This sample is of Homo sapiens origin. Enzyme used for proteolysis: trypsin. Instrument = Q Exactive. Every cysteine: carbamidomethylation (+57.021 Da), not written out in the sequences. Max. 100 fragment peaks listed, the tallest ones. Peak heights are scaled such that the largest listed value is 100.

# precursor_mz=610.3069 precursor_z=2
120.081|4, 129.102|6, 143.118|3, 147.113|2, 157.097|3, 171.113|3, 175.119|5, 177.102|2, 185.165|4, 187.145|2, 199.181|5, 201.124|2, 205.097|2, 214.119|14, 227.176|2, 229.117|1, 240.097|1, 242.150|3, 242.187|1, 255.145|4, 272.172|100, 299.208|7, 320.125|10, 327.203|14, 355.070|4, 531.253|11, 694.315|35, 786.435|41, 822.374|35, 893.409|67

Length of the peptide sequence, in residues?
The peptide is 11 residues long.

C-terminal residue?
Residue: arginine (R).

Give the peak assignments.
| m/z | ion |
|---|---|
| 129.102 | a1 |
| 143.118 | int GL-CO |
| 157.097 | b1 |
| 171.113 | int GL |
| 175.119 | y1 |
| 214.119 | b2 |
| 242.150 | int GLA |
| 255.145 | y2-NH3 |
| 272.172 | y2 |
| 299.208 | a3 |
| 327.203 | b3 |
| 531.253 | y5 |
| 694.315 | y6 |
| 822.374 | y7 |
| 893.409 | y8 |

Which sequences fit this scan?
[Carbamyl]-IGLAQYSGDPR
Posterior probability: 85%
Alternatives: another sequence or form (15%)